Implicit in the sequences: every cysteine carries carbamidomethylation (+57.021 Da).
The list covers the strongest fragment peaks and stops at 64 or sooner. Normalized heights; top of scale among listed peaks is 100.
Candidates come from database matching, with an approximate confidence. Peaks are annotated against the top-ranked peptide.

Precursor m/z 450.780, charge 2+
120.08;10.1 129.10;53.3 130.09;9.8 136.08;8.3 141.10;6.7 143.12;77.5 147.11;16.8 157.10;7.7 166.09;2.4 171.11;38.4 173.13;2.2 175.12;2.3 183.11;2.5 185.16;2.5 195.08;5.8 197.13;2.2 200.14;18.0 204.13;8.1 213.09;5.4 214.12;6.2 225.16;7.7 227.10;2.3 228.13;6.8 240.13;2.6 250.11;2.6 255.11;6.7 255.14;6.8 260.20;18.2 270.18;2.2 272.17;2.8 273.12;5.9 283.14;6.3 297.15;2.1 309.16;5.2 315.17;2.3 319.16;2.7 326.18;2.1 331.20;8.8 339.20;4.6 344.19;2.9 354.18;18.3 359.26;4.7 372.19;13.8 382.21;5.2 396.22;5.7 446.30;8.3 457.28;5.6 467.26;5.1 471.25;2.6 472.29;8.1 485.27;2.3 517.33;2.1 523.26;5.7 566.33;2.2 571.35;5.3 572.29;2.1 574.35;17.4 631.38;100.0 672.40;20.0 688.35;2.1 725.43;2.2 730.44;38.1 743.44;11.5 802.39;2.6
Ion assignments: y1 at 147.11, y2 at 260.20, y3 at 359.26, y4 at 446.30, y5 at 517.33, y6 at 574.35, y7 at 631.38, y8 at 730.44, b2 at 171.11, b3 at 270.18, y1-H2O at 129.10, y1-NH3 at 130.09, a2 at 143.12, int VG at 157.10, int VGG at 214.12, int GGAS at 273.12, int GASV at 315.17
Interpretation: GLVGGASVIK
Estimated confidence: 99%
Other contenders: none
Mods: none; Chemical formula: C40H73N11O12; Backbone bonds with an ion: 8 of 9; Species: Saccharomyces cerevisiae; Neutral mass: 899.545 Da; Residues the ladder does not order: G1-L2

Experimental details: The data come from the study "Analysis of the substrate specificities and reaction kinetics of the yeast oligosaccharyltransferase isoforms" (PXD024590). Organism(s): Saccharomyces cerevisiae. The study compares the two isoforms of the yeast oligosaccharyltransferase complex, containing either Ost3p or Ost6p, purified from engineered strains that express only one isoform. Mass spectrometry of the purified complexes measured glycosylation site occupancy (after EndoH treatment) and site-specific glycan profiles on the complex glycoproteins Stt3p, Wbp1p and Ost1p. Kinetic assays with synthetic peptides and lipid-linked oligosaccharides were done separately by UPLC. Experimental condition: strain: BY4742 derivative; material: purified oligosaccharyltransferase complex; genotype: OST3 complex only (ost6 deletion, OST3 overexpression, OST4-1D4 tag); extract: tryptic peptides, EndoH deglycosylated. Digest: trypsin. Instrument = Q Exactive; fragmentation = HCD.